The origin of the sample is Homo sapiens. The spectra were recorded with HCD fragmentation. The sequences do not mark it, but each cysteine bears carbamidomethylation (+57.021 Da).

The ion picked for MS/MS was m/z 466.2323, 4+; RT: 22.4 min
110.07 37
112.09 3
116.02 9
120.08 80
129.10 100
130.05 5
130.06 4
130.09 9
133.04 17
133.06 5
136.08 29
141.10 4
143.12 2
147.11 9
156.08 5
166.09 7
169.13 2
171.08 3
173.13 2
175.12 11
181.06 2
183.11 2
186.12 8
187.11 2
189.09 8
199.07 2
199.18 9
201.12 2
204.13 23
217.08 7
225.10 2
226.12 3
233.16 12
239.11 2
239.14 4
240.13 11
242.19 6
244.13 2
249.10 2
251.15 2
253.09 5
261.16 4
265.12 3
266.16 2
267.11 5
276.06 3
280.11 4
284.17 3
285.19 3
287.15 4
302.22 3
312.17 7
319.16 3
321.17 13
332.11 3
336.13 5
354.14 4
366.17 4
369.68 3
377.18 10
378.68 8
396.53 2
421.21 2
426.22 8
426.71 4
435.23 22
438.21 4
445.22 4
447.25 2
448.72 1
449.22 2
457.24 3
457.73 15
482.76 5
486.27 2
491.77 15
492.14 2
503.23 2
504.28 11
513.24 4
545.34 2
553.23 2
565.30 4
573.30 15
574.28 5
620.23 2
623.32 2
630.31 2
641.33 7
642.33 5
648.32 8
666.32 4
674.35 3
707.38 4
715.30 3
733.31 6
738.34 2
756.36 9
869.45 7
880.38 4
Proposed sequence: LKSEDCFILDHGKDGK, probability 0.99
Mods: only the fixed ones | Precursor mass error: -2.1 ppm | Bond coverage: 12 of 15 | Protein: Gelsolin (GSN, P06396) | Location: 326-341 | Protein's organism: Homo sapiens | Neutral mass: 1860.900 Da | Order not shown by the fragments: L1-K2, S3-D5
Ions assigned: [(147.11, "y1+"), (204.13, "y2+"), (319.16, "y3+"), (447.25, "y4+"), (504.28, "y5+"), (641.33, "y6+"), (321.17, "y6++"), (756.36, "y7+"), (378.68, "y7++"), (869.45, "y8+"), (435.23, "y8++"), (491.77, "y9++"), (565.30, "y10++"), (242.19, "b2+"), (287.15, "b5++"), (733.31, "b6+"), (880.38, "b7+"), (129.10, "y1-H2O+"), (130.09, "y1-NH3+"), (186.12, "y2-H2O+"), (187.11, "y2-NH3+"), (486.27, "y5-H2O+"), (244.13, "y5-NH3++"), (623.32, "y6-H2O+"), (312.17, "y6-H2O++"), (738.34, "y7-H2O+"), (369.68, "y7-H2O++"), (426.22, "y8-H2O++"), (426.71, "y8-NH3++"), (482.76, "y9-H2O++"), (715.30, "b6-H2O+"), (189.09, "int. SE-CO"), (199.07, "int. SE-H2O"), (217.08, "int. SE"), (225.10, "int. DH-CO"), (233.16, "int. FI-CO"), (253.09, "int. DH"), (261.16, "int. FI"), (276.06, "int. DC"), (332.11, "int. SED"), (366.17, "int. LDH"), (438.21, "int. DHGK"), (492.14, "int. SEDC"), (110.07, "H immonium"), (120.08, "F immonium"), (133.04, "C(cam) immonium")]